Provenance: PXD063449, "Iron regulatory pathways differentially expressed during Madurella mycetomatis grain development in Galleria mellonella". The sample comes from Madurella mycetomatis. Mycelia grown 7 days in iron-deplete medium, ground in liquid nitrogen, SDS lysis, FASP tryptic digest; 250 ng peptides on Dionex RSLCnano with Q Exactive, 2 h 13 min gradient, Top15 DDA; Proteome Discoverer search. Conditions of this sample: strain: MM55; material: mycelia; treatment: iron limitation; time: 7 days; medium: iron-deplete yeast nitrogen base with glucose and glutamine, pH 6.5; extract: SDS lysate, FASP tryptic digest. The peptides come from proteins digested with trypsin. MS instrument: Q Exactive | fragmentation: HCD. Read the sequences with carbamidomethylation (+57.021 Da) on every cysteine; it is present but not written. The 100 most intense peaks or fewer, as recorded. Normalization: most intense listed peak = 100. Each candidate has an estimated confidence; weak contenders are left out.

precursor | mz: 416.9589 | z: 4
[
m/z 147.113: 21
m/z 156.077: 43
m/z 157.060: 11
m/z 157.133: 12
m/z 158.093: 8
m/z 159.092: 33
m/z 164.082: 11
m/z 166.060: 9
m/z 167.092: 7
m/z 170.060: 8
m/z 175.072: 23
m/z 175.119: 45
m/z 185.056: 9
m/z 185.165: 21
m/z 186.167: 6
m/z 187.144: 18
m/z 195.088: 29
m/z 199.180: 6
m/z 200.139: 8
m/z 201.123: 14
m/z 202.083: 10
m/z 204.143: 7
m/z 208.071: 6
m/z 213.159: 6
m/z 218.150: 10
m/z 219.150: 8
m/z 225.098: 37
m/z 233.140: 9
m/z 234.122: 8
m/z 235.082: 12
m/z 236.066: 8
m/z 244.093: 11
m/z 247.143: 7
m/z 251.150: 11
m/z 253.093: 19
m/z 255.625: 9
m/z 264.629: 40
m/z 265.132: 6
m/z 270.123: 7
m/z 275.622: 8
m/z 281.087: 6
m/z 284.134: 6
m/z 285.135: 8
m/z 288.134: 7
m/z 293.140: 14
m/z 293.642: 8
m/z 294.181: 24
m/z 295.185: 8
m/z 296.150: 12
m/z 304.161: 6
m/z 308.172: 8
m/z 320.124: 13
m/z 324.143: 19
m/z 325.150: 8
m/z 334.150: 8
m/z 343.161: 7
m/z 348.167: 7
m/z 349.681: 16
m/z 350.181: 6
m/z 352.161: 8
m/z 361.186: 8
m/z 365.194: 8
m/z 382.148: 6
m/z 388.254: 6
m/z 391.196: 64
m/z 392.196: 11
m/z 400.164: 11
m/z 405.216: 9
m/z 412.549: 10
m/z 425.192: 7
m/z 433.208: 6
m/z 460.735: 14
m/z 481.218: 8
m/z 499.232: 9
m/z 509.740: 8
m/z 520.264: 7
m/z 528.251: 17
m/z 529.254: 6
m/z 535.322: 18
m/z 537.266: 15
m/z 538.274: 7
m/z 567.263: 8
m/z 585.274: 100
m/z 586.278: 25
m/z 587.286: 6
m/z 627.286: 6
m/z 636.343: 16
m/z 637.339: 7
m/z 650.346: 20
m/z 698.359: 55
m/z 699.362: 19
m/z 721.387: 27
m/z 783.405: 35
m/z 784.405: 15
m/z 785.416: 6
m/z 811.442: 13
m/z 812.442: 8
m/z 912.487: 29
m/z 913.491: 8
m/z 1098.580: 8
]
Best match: DSNIHWTILGHSER - firm, 99%
Mods: none; Precursor error: -0.1 ppm; Backbone bonds with an ion: 10 of 13; Protein's organism: Madurella mycetomatis; Observed mass: 1663.806 Da; Order not fixed by the main ion series: D1-I4
Annotated peaks: 175.119 = y1; 304.161 = y2; 391.196 = y3; 528.251 = y4; 264.629 = y4²⁺; 585.274 = y5; 293.140 = y5²⁺; 698.359 = y6; 349.681 = y6²⁺; 811.442 = y7; 912.487 = y8; 1098.580 = y9; 412.549 = y10³⁺; 284.134 = b5²⁺; 158.093 = y1-NH3; 255.625 = y4-H2O²⁺; 185.056 = b2-H2O; 175.072 = a2; 308.172 = internal-LGH; 365.194 = internal-NIH; 425.192 = internal-HWT; 538.274 = internal-IHWT; 159.092 = imm. W; 265.132 = y4²⁺ M+1; 293.642 = y5²⁺ M+1; 350.181 = y6²⁺ M+1; 392.196 = y3 M+1; 529.254 = y4 M+1; 586.278 = y5 M+1; 587.286 = y5 M+2; 699.362 = y6 M+1; 812.442 = y7 M+1; 913.491 = y8 M+1